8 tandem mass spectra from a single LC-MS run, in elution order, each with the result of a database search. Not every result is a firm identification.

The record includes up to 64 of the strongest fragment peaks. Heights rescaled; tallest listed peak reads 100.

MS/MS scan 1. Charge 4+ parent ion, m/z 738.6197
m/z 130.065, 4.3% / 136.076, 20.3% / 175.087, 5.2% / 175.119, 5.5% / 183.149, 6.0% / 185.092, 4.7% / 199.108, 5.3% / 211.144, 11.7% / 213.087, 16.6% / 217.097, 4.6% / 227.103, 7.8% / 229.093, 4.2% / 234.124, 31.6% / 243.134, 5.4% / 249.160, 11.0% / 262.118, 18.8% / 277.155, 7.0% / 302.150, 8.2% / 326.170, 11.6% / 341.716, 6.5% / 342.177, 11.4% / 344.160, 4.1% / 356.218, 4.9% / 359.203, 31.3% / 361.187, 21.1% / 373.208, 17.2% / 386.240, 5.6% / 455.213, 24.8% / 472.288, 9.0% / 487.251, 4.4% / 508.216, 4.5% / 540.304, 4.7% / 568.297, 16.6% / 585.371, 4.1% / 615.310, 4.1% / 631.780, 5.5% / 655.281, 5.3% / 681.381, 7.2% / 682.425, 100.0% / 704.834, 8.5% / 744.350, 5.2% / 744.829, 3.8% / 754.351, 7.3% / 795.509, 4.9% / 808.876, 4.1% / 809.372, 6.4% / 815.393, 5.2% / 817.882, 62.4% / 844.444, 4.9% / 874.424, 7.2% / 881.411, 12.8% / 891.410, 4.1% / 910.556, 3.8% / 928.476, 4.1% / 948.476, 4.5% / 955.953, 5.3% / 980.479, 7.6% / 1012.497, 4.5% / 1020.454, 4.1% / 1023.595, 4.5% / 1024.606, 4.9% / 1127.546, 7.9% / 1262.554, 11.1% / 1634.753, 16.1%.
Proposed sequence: unknown

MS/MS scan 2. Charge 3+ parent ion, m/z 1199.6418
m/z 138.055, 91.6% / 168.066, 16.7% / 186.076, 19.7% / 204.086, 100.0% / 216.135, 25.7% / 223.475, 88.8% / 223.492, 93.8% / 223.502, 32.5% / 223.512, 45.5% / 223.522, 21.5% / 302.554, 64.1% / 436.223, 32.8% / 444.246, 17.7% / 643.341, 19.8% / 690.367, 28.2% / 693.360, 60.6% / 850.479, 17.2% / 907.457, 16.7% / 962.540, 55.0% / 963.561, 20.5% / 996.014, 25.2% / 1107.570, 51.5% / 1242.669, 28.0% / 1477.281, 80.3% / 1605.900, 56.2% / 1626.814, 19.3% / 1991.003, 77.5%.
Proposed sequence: SKLDAQPELFIHIIPDKTNNTLSIVDSGIGMTK picked at isotope +1
Chance of being right: 0.90
Lower-ranked matches: none
Protein: Heat shock cognate protein 80 (KK1_028443, A0A151S4L4)
Marked peaks:
m/z 138.055, 91.6% (unassigned) / 168.066, 16.7% (unassigned) / 186.076, 19.7% (unassigned) / 204.086, 100.0% (unassigned) / 216.135, 25.7% (b(2)) / 223.475, 88.8% (unassigned) / 223.492, 93.8% (unassigned) / 223.502, 32.5% (unassigned) / 223.512, 45.5% (unassigned) / 223.522, 21.5% (unassigned) / 302.554, 64.1% (unassigned) / 436.223, 32.8% (y(4)) / 444.246, 17.7% (b(4)) / 643.341, 19.8% (b(6)) / 690.367, 28.2% (b(12)²⁺) / 693.360, 60.6% (y(7)) / 850.479, 17.2% (unassigned) / 907.457, 16.7% (y(9)) / 962.540, 55.0% (unassigned) / 963.561, 20.5% (unassigned) / 996.014, 25.2% (y(19)²⁺) / 1107.570, 51.5% (y(11)) / 1242.669, 28.0% (b(11)) / 1477.281, 80.3% (y(27)²⁺) / 1605.900, 56.2% (b(14)) / 1626.814, 19.3% (unassigned) / 1991.003, 77.5% (y(19)).

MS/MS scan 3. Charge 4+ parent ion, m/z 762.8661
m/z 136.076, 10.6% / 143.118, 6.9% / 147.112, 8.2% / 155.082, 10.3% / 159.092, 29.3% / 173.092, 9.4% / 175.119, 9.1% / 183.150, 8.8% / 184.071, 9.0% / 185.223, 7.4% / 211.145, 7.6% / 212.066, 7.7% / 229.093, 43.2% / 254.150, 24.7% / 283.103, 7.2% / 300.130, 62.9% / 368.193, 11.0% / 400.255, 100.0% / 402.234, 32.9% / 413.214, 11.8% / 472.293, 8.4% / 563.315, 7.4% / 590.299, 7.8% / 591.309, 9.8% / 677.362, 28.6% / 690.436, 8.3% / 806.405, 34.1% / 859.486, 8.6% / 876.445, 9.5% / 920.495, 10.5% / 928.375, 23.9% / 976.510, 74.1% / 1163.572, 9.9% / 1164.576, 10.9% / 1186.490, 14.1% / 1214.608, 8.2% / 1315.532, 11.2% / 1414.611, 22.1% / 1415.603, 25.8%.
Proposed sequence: NNAIVC(+57.02)NIGHFDNEIDMLGLENYPGVK picked at isotope +2
Chance of being right: 0.85
Lower-ranked matches: none
Protein: adenosylhomocysteinase (KK1_001071, A0A151SJG3)
Marked peaks:
m/z 136.076, 10.6% (imm(Y)) / 143.118, 6.9% (unassigned) / 147.112, 8.2% (y(1)) / 155.082, 10.3% (int(PG)) / 159.092, 29.3% (unassigned) / 173.092, 9.4% (unassigned) / 175.119, 9.1% (unassigned) / 183.150, 8.8% (unassigned) / 184.071, 9.0% (unassigned) / 185.223, 7.4% (unassigned) / 211.145, 7.6% (unassigned) / 212.066, 7.7% (b(2)-NH3) / 229.093, 43.2% (b(2)) / 254.150, 24.7% (int(PGV)) / 283.103, 7.2% (b(3)-NH3) / 300.130, 62.9% (b(3)) / 368.193, 11.0% (unassigned) / 400.255, 100.0% (y(4)) / 402.234, 32.9% (unassigned) / 413.214, 11.8% (b(4)) / 472.293, 8.4% (unassigned) / 563.315, 7.4% (y(5)) / 590.299, 7.8% (unassigned) / 591.309, 9.8% (unassigned) / 677.362, 28.6% (y(6)) / 690.436, 8.3% (unassigned) / 806.405, 34.1% (y(7)) / 859.486, 8.6% (unassigned) / 876.445, 9.5% (unassigned) / 920.495, 10.5% (unassigned) / 928.375, 23.9% (unassigned) / 976.510, 74.1% (y(9)) / 1163.572, 9.9% (unassigned) / 1164.576, 10.9% (unassigned) / 1186.490, 14.1% (unassigned) / 1214.608, 8.2% (unassigned) / 1315.532, 11.2% (unassigned) / 1414.611, 22.1% (unassigned) / 1415.603, 25.8% (unassigned).

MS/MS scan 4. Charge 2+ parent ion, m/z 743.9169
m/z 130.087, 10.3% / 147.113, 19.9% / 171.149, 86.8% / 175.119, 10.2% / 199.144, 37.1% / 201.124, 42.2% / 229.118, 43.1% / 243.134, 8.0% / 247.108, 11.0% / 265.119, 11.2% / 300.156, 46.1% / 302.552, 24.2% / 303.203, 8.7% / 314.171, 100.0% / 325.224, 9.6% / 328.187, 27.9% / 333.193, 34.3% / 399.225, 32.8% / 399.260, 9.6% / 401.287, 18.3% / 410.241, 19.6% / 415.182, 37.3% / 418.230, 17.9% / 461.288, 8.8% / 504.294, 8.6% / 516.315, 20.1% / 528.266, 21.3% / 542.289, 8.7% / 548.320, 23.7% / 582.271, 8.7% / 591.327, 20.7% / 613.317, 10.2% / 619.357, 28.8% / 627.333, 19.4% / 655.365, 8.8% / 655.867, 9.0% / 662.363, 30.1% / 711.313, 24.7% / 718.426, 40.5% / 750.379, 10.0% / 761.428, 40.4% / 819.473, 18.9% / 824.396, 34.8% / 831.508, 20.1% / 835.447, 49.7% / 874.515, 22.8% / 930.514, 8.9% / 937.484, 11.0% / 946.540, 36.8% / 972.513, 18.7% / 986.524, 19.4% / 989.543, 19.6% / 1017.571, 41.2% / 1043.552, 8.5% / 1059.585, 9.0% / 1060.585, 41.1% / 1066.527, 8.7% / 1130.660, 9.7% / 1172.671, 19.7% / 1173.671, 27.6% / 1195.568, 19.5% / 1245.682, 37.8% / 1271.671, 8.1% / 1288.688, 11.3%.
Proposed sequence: VVDLADIVASK(+43.01)WK
Chance of being right: 0.90
Lower-ranked matches: none
Precursor error: +0.1 ppm; Protein: Glyceraldehyde-3-phosphate dehydrogenase (KK1_044143, A0A151QX09)
Marked peaks:
m/z 130.087, 10.3% (y(1)-NH3) / 147.113, 19.9% (y(1)) / 171.149, 86.8% (a(2)) / 175.119, 10.2% (unassigned) / 199.144, 37.1% (b(2)) / 201.124, 42.2% (unassigned) / 229.118, 43.1% (unassigned) / 243.134, 8.0% (unassigned) / 247.108, 11.0% (unassigned) / 265.119, 11.2% (unassigned) / 300.156, 46.1% (int(DLA)) / 302.552, 24.2% (unassigned) / 303.203, 8.7% (unassigned) / 314.171, 100.0% (b(3)) / 325.224, 9.6% (unassigned) / 328.187, 27.9% (int(VDL)) / 333.193, 34.3% (y(2)) / 399.225, 32.8% (int(VDLA)) / 399.260, 9.6% (unassigned) / 401.287, 18.3% (unassigned) / 410.241, 19.6% (unassigned) / 415.182, 37.3% (int(DLAD)) / 418.230, 17.9% (unassigned) / 461.288, 8.8% (unassigned) / 504.294, 8.6% (y(3)) / 516.315, 20.1% (unassigned) / 528.266, 21.3% (unassigned) / 542.289, 8.7% (unassigned) / 548.320, 23.7% (unassigned) / 582.271, 8.7% (unassigned) / 591.327, 20.7% (y(4)) / 613.317, 10.2% (b(6)) / 619.357, 28.8% (unassigned) / 627.333, 19.4% (unassigned) / 655.365, 8.8% (unassigned) / 655.867, 9.0% (unassigned) / 662.363, 30.1% (y(5)) / 711.313, 24.7% (unassigned) / 718.426, 40.5% (unassigned) / 750.379, 10.0% (unassigned) / 761.428, 40.4% (y(6)) / 819.473, 18.9% (unassigned) / 824.396, 34.8% (unassigned) / 831.508, 20.1% (unassigned) / 835.447, 49.7% (unassigned) / 874.515, 22.8% (y(7)) / 930.514, 8.9% (unassigned) / 937.484, 11.0% (unassigned) / 946.540, 36.8% (unassigned) / 972.513, 18.7% (y(8)-NH3) / 986.524, 19.4% (unassigned) / 989.543, 19.6% (y(8)) / 1017.571, 41.2% (unassigned) / 1043.552, 8.5% (y(9)-NH3) / 1059.585, 9.0% (unassigned) / 1060.585, 41.1% (y(9)) / 1066.527, 8.7% (unassigned) / 1130.660, 9.7% (unassigned) / 1172.671, 19.7% (unassigned) / 1173.671, 27.6% (y(10)) / 1195.568, 19.5% (unassigned) / 1245.682, 37.8% (unassigned) / 1271.671, 8.1% (y(11)-NH3) / 1288.688, 11.3% (y(11)).

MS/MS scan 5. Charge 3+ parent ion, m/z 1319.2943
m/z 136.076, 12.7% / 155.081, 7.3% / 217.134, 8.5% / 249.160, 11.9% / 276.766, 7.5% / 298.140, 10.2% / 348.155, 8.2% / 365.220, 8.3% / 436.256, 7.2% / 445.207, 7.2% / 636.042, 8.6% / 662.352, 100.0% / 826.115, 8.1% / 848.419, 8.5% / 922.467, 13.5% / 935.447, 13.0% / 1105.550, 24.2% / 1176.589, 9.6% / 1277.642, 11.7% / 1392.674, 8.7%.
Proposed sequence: YLGPFSAQTPSYLKGEFPGDYGWDTAGLSADPEAFAK picked at isotope +2
Chance of being right: 0.90
Lower-ranked matches: none
Protein: Chlorophyll a-b binding protein, chloroplastic (KK1_014255, A0A151SVK6)
Marked peaks:
m/z 136.076, 12.7% (imm(Y)) / 155.081, 7.3% (int(GP)) / 217.134, 8.5% (unassigned) / 249.160, 11.9% (a(2)) / 276.766, 7.5% (unassigned) / 298.140, 10.2% (int(PEA)) / 348.155, 8.2% (int(PSY)) / 365.220, 8.3% (y(3)) / 436.256, 7.2% (y(4)) / 445.207, 7.2% (int(PEAF)) / 636.042, 8.6% (unassigned) / 662.352, 100.0% (y(6)) / 826.115, 8.1% (unassigned) / 848.419, 8.5% (y(8)) / 922.467, 13.5% (unassigned) / 935.447, 13.0% (y(9)) / 1105.550, 24.2% (y(11)) / 1176.589, 9.6% (y(12)) / 1277.642, 11.7% (y(13)) / 1392.674, 8.7% (y(14)).

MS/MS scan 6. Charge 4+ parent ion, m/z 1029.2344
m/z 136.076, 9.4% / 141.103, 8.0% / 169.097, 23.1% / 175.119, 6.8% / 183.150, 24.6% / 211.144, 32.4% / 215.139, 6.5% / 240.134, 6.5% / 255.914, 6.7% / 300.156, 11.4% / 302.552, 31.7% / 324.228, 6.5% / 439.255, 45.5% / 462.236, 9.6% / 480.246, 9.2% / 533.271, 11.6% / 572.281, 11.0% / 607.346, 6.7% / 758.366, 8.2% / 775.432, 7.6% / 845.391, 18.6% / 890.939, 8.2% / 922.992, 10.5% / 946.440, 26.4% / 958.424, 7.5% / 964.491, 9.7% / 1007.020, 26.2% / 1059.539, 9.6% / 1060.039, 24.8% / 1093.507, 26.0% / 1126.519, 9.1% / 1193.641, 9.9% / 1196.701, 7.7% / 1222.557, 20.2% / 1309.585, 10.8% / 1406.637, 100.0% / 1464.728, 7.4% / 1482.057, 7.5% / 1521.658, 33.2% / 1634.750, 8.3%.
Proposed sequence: QPIGTAAQSQDDGKDYQEPAPAPLIDPSEFTSWSFYR picked at isotope +1
Chance of being right: 0.90
Lower-ranked matches: none
Protein: Aquaporin PIP-type 7a (KK1_029583, A0A151S1S6)
Marked peaks:
m/z 136.076, 9.4% (imm(Y)) / 141.103, 8.0% (int(PA-CO)) / 169.097, 23.1% (int(PA)) / 175.119, 6.8% (y(1)) / 183.150, 24.6% (int(PI-CO)) / 211.144, 32.4% (int(PI)) / 215.139, 6.5% (unassigned) / 240.134, 6.5% (int(APA)) / 255.914, 6.7% (unassigned) / 300.156, 11.4% (unassigned) / 302.552, 31.7% (unassigned) / 324.228, 6.5% (int(PLI)) / 439.255, 45.5% (int(PLID)) / 462.236, 9.6% (unassigned) / 480.246, 9.2% (b(5)-NH3) / 533.271, 11.6% (unassigned) / 572.281, 11.0% (y(4)) / 607.346, 6.7% (int(PAPLID)) / 758.366, 8.2% (y(5)) / 775.432, 7.6% (unassigned) / 845.391, 18.6% (y(6)) / 890.939, 8.2% (unassigned) / 922.992, 10.5% (unassigned) / 946.440, 26.4% (y(7)) / 958.424, 7.5% (b(18)-NH3²⁺) / 964.491, 9.7% (b(10)-H2O) / 1007.020, 26.2% (unassigned) / 1059.539, 9.6% (unassigned) / 1060.039, 24.8% (unassigned) / 1093.507, 26.0% (y(8)) / 1126.519, 9.1% (b(22)-NH3²⁺) / 1193.641, 9.9% (unassigned) / 1196.701, 7.7% (unassigned) / 1222.557, 20.2% (y(9)) / 1309.585, 10.8% (y(10)) / 1406.637, 100.0% (y(11)) / 1464.728, 7.4% (unassigned) / 1482.057, 7.5% (unassigned) / 1521.658, 33.2% (y(12)) / 1634.750, 8.3% (y(13)).

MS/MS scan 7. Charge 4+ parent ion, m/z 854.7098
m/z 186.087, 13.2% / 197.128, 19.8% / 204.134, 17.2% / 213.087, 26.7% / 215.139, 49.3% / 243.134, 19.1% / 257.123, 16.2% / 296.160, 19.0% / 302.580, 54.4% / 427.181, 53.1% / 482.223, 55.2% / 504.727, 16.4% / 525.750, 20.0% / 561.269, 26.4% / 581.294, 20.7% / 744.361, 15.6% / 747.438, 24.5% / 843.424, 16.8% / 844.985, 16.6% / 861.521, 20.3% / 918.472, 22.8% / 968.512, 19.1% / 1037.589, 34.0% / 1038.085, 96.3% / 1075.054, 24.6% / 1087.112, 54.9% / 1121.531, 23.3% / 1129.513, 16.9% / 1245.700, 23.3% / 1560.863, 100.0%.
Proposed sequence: ELAGQPDVDGFLVGGASLKPEFVDIINSATVKK picked at isotope +1
Chance of being right: 0.90
Lower-ranked matches: none
Protein: Triosephosphate isomerase, cytosolic (KK1_013950, A0A151SUT3)
Marked peaks:
m/z 186.087, 13.2% (int(GQ)) / 197.128, 19.8% (unassigned) / 204.134, 17.2% (unassigned) / 213.087, 26.7% (int(PD)) / 215.139, 49.3% (a(2)) / 243.134, 19.1% (b(2)) / 257.123, 16.2% (int(AGQ)) / 296.160, 19.0% (b(3)-H2O) / 302.580, 54.4% (unassigned) / 427.181, 53.1% (int(PDVD)) / 482.223, 55.2% (b(5)-NH3) / 504.727, 16.4% (unassigned) / 525.750, 20.0% (unassigned) / 561.269, 26.4% (unassigned) / 581.294, 20.7% (unassigned) / 744.361, 15.6% (unassigned) / 747.438, 24.5% (y(7)) / 843.424, 16.8% (unassigned) / 844.985, 16.6% (y(15)²⁺) / 861.521, 20.3% (unassigned) / 918.472, 22.8% (unassigned) / 968.512, 19.1% (unassigned) / 1037.589, 34.0% (y(20)²⁺) / 1038.085, 96.3% (y(20)²⁺ M+1) / 1075.054, 24.6% (unassigned) / 1087.112, 54.9% (y(21)²⁺) / 1121.531, 23.3% (unassigned) / 1129.513, 16.9% (b(11)) / 1245.700, 23.3% (y(24)²⁺) / 1560.863, 100.0% (y(14)).

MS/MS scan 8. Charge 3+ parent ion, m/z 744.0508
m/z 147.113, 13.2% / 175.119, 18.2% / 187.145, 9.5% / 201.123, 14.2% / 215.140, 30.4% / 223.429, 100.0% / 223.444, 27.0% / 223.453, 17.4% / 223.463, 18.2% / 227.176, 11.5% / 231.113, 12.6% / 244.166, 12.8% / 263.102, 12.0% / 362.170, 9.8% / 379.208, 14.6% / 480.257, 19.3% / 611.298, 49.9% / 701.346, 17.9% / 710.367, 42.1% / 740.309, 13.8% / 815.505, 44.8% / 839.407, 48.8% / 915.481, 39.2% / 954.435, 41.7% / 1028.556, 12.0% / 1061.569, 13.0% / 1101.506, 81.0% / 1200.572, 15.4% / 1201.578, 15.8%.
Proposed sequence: ITKENDTLLVFDEVMTGFR picked at isotope +2
Chance of being right: 0.99
Lower-ranked matches: none
Protein: glutamate-1-semialdehyde 2,1-aminomutase (KK1_024459, A0A151SFI4)
Marked peaks:
m/z 147.113, 13.2% (unassigned) / 175.119, 18.2% (y(1)) / 187.145, 9.5% (a(2)) / 201.123, 14.2% (unassigned) / 215.140, 30.4% (b(2)) / 223.429, 100.0% (unassigned) / 223.444, 27.0% (unassigned) / 223.453, 17.4% (unassigned) / 223.463, 18.2% (unassigned) / 227.176, 11.5% (int(LL)) / 231.113, 12.6% (unassigned) / 244.166, 12.8% (unassigned) / 263.102, 12.0% (int(FD)) / 362.170, 9.8% (int(VFD)) / 379.208, 14.6% (y(3)) / 480.257, 19.3% (y(4)) / 611.298, 49.9% (y(5)) / 701.346, 17.9% (b(6)) / 710.367, 42.1% (y(6)) / 740.309, 13.8% (unassigned) / 815.505, 44.8% (unassigned) / 839.407, 48.8% (y(7)) / 915.481, 39.2% (b(8)) / 954.435, 41.7% (y(8)) / 1028.556, 12.0% (b(9)) / 1061.569, 13.0% (unassigned) / 1101.506, 81.0% (y(9)) / 1200.572, 15.4% (y(10)) / 1201.578, 15.8% (y(10) M+1).

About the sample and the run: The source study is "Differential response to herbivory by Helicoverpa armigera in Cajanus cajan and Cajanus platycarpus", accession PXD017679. The analysed material came from Cajanus cajan. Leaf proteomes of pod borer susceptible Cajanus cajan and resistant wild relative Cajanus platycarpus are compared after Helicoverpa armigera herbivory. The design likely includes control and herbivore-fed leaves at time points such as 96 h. Sample details: material: leaf. The digest was prepared with trypsin. Mass spectrometer: Q Exactive HF.